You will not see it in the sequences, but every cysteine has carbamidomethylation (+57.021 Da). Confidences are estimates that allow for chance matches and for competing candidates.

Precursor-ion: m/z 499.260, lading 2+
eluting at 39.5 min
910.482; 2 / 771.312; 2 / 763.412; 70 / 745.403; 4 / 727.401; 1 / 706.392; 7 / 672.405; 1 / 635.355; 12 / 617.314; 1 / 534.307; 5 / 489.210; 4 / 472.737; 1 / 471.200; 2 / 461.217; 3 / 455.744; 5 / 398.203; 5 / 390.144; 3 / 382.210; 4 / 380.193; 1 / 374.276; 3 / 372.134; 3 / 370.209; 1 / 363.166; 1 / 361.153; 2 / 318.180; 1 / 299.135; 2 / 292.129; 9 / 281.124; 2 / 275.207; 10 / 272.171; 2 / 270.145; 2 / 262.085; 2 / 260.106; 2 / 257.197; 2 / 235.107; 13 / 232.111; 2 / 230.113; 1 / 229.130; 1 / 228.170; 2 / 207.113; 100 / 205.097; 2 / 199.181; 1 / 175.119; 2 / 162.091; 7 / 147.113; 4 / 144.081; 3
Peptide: SFGATCVKK - 0.99
Mods: only the fixed ones | Elemental formula: C43H72N12O13S | Share of listed intensity explained: 85% | Taxon: Homo sapiens | Precursor neutral mass: 996.505 Da
Labelled peaks: y1 (147.11), internal-FG (205.10), a2 (207.11), internal-VK (228.17), internal-GAT (230.11), internal-CV-CO (232.11), b2 (235.11), y2-H2O (257.20), internal-CV (260.11), internal-TC (262.09), y2 (275.21), b3 (292.13), y5++ (318.18), internal-TCV (361.15), b4 (363.17), y3 (374.28), y7++ (382.21), internal-GATC (390.14), y8++ (455.74), y4 (534.31), y5 (635.36), y6 (706.39), y7-H2O (745.40), y7 (763.41), y8 (910.48)

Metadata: Organism: Homo sapiens. Tandem mass spectra were obtained by HCD.